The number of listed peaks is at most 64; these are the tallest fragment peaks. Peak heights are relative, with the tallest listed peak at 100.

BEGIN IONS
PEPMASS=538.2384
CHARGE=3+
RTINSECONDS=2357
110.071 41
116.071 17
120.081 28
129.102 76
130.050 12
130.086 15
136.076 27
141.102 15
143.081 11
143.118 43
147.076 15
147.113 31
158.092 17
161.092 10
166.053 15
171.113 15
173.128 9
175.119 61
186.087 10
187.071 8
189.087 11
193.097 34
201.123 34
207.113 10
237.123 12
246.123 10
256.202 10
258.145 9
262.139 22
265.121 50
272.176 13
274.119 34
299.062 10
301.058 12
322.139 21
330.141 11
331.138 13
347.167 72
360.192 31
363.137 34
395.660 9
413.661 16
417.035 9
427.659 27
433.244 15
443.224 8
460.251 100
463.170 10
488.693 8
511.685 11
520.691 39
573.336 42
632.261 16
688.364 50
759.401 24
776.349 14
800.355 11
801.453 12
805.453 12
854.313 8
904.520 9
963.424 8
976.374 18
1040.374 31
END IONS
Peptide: STHHM[Oxidation]DEADILGDR 80%; or STHHM[Oxidation]DEADLLGDR 20%
I/L variants: identical fragment masses.
Peak assignments for the first candidate:
- 110.071: immonium H
- 143.118: internal LG-CO
- 158.092: y1-NH3+
- 161.092: a2+
- 171.113: internal LG
- 175.119: y1+
- 187.071: internal AD
- 189.087: b2+
- 330.141: y3-NH3+
- 347.167: y3+
- 363.137: b6++
- 427.659: b7++
- 443.224: y4-NH3+
- 460.251: y4+
- 511.685: b9-H2O++
- 520.691: b9++
- 573.336: y5+
- 688.364: y6+
- 759.401: y7+
- 854.313: b7+
- 976.374: b9-CH4SO+
- 1040.374: b9+

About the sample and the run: The sample derives from Bos taurus. Proteins were subjected to digestion with trypsin. The mass spectrometer used was Orbitrap Exploris 480, with HCD as the fragmentation method.